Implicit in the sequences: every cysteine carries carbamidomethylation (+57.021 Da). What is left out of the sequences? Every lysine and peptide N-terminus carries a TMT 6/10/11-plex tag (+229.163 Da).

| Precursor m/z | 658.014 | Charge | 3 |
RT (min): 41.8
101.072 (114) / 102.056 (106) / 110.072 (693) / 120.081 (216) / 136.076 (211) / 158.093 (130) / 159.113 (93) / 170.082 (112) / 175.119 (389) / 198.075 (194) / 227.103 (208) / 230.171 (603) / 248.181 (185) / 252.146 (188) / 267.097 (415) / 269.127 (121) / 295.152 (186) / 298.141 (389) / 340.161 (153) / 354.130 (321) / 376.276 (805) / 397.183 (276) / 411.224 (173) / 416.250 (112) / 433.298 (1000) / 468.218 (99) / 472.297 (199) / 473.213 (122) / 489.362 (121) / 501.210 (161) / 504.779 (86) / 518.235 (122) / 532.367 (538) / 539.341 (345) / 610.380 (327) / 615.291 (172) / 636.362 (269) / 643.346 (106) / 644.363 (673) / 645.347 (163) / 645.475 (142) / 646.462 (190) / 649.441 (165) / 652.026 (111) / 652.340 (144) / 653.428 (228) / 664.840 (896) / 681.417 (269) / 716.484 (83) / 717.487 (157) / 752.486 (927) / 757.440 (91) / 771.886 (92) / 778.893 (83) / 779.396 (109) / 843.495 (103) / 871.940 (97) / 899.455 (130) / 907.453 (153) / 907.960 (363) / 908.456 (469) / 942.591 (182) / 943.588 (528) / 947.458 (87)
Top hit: WIDIHNPATNEVVGR, carrying a sodium ion in place of a proton (+21.982 Da) at an undetermined site - 35%
Neutral mass: 1971.020 Da
Peak identities: 664.840 [y12(2+)] | 110.072 [imm. H] | 644.363 [b3] | 230.171 [intact tag] | 175.119 [y1] | 652.340 [prec-NH3(3+)] | 158.093 [y1-NH3] | 899.455 [b14(2+)] | 416.250 [b1] | 779.396 [y14(2+) 13C] | 771.886 [b11(2+)] | 757.440 [b4] | 947.458 [y9-NH3] | 504.779 [b6(2+)] | 778.893 [y14(2+)]

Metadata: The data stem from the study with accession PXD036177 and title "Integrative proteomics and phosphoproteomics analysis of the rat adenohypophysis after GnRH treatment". Material from Rattus norvegicus was analysed. Sample conditions: material: adenohypophysis; multiplexed conditions: negative control and GnRH (gonadorelin) treated. The sample was digested using trypsin. The fragmentation method was HCD, and the measurements were made on Q Exactive HF.